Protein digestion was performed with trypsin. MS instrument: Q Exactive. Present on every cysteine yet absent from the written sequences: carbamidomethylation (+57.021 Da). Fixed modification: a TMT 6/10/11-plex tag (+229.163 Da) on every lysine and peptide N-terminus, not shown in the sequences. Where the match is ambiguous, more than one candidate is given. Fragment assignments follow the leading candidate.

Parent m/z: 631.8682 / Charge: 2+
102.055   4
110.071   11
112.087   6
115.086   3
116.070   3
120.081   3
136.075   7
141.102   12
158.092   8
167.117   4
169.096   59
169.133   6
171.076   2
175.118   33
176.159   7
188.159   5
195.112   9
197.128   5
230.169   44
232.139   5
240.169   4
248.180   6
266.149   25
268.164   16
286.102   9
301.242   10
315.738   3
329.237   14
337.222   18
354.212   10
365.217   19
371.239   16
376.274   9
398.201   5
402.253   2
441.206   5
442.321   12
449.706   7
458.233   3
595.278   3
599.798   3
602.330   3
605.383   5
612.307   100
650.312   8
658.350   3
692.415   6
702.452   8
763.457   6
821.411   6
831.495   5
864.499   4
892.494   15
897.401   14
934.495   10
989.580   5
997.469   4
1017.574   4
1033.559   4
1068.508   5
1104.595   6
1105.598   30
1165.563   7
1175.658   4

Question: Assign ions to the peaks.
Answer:
175.12 y1
371.24 y3
658.35 y6
821.41 y7
934.50 y8
329.24 b1
442.32 b2
605.38 b3
692.42 b4
763.46 b5
892.49 b6
158.09 y1-NH3
354.21 y3-NH3
301.24 a1
864.50 a6
102.06 imm(E)
112.09 imm(R-NH3)
136.08 imm(Y)
230.17 intact tag

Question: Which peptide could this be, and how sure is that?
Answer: VLYSAEPVR, probability 99%